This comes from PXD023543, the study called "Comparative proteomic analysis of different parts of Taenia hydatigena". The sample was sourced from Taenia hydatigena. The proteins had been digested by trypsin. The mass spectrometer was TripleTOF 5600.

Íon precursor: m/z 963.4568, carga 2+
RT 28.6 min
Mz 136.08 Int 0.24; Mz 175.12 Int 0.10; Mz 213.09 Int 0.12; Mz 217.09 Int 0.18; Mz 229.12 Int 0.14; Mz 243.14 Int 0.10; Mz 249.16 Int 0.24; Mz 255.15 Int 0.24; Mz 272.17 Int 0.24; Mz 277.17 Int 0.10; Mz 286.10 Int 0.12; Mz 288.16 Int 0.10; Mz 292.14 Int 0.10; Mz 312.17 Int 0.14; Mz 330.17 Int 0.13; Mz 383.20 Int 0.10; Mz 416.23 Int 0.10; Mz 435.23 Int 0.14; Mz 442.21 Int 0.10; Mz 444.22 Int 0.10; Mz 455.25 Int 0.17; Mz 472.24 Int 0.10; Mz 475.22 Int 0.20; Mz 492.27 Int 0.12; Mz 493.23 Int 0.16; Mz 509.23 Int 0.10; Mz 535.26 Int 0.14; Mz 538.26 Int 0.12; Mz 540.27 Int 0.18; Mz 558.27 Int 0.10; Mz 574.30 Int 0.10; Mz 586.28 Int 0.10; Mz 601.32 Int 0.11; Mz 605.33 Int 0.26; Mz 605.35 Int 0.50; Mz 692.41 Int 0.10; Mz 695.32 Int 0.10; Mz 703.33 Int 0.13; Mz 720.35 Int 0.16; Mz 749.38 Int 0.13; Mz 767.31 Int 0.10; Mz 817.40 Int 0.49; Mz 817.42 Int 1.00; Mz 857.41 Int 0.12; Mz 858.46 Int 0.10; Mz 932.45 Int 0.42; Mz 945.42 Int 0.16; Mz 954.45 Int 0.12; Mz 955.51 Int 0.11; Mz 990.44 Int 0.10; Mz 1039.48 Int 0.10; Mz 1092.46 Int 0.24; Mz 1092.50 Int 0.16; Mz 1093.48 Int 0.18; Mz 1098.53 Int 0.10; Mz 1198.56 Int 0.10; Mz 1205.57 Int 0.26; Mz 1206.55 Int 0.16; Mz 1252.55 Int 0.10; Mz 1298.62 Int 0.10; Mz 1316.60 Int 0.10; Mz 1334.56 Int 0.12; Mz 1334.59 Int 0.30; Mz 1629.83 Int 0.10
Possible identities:
1. YLSEVELC(cam)DPDLGYPR	highly likely
Monoisotopic mass: 1924.8877 Da; Precursor error: +5.9 ppm; Matched intensity: 45%; Cleavages seen: 11 of 15; From protein: Caspase-3 (TASK_LOCUS1385, A0A158R726); Protein positions: 53-68; Order not fixed by the main ion series: Y1-E4, L12-G13
Peak identities: {"y1 +R": 175.12, "y2 +P": 272.17, "y3 +Y": 435.23, "y5 +LG": 605.35, "y6 +D": 720.35, "y7 +P": 817.42, "y8 +D": 932.45, "y9 +C(cam)": 1092.50, "y10 +L": 1205.57, "y11 +E": 1334.59, "b4": 493.23, "b10": 1206.55, "y2-NH3": 255.15, "y11-H2O": 1316.60, "b4-H2O": 475.22, "b5-H2O": 574.30, "b6-H2O": 703.33, "a2": 249.16, "prec-H2O(2+)": 954.45, "int(DP)": 213.09}